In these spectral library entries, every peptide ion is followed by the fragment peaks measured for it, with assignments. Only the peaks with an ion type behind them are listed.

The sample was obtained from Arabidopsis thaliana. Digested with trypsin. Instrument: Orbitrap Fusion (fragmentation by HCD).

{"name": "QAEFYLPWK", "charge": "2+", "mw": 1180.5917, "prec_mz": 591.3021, "ions": [[86.10, 10, "imm L/I"], [101.07, 7, "a1+"], [102.05, 10, "imm E"], [120.08, 46, "imm F"], [129.10, 6, "y1-H2O+"], [130.09, 13, "y1-NH3+"], [136.08, 15, "imm Y"], [147.11, 19, "y1+"], [159.09, 5, "imm W"], [172.11, 16, "a2+"], [182.09, 19, "b2-H2O+"], [183.08, 18, "b2-NH3+"], [200.10, 9, "b2+"], [249.12, 4, "int(EF-CO)"], [256.14, 17, "int(PW-CO)"], [277.12, 7, "int(EF)"], [284.14, 41, "int(PW)"], [311.14, 14, "b3-H2O+"], [312.12, 17, "b3-NH3+"], [329.15, 5, "b3+"], [333.19, 26, "y2+"], [412.24, 5, "y3-H2O+"], [430.24, 100, "y3+"], [458.20, 8, "b4-H2O+"], [459.19, 18, "b4-NH3+"], [543.33, 24, "y4+"], [582.80, 65, "precursor-NH3++"], [621.27, 19, "b5-H2O+"], [706.39, 15, "y5+"], [734.35, 18, "b6-H2O+"], [853.46, 6, "y6+"], [982.50, 6, "y7+"]]}
Assignment confidence: 99%